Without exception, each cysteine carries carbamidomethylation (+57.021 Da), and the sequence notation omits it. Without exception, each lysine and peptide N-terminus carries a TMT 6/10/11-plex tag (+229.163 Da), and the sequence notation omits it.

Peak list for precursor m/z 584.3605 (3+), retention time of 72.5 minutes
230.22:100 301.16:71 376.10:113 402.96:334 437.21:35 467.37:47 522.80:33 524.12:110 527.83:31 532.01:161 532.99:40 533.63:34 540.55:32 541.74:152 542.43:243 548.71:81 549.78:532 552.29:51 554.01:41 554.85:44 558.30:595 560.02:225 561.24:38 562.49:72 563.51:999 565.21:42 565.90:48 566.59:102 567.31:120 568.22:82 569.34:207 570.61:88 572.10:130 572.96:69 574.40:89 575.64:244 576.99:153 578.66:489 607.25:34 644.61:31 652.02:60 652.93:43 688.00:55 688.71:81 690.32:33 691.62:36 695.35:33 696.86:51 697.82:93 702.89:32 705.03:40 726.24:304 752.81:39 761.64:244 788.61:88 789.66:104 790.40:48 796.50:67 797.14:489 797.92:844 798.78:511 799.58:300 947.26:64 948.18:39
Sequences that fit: {"AFEQLEAKK": "firm, 98%"}
Mass error: -0.0 ppm
Explained intensity: 16%
Bond coverage: 5 of 8
Precursor neutral mass: 1750.060 Da
Order taken from the database: F2-Q4, A7-K8
Matched peaks: 578.66 = p-H2O^3, 402.96 = y3^2, 726.24 = y8^2, 376.10 = y1, 524.12 = y5^2, 688.71 = b8^2, 301.16 = b1, 467.37 = y4^2

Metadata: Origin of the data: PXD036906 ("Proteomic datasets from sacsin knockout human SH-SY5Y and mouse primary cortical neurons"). The sample under study is from Mus musculus. The peptides come from proteins digested with trypsin. Tandem mass spectra were obtained by CID. Low-resolution MS/MS; allow 0.5 m/z on fragment masses.